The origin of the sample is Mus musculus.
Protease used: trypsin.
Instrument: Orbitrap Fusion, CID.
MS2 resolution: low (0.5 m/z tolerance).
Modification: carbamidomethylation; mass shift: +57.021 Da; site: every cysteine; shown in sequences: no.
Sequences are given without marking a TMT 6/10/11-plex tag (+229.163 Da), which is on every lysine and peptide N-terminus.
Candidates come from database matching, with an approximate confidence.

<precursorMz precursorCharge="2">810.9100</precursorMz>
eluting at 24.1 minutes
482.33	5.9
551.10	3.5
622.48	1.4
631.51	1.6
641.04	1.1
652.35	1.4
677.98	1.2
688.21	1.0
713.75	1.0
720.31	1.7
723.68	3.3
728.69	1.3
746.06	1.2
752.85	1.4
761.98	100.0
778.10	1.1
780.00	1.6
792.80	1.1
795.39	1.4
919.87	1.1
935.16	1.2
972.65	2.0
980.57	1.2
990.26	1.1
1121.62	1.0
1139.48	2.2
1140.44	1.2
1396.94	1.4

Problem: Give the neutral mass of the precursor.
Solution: The value is 1619.805 Da, the product of (m/z − 1.00728) and 2.

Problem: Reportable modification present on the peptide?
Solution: Yes. Modification(s): phosphorylation on S3.

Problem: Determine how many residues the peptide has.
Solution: 9 residues.

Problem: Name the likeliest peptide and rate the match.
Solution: HDS(ph)PEDVKR, 95%

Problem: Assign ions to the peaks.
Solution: 482.33 = b2; 551.10 = b3-98; 723.68 = b8^2; 761.98 = prec-98^2; 1139.48 = y7; 1140.44 = y7 iso1

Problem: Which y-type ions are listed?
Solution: y7.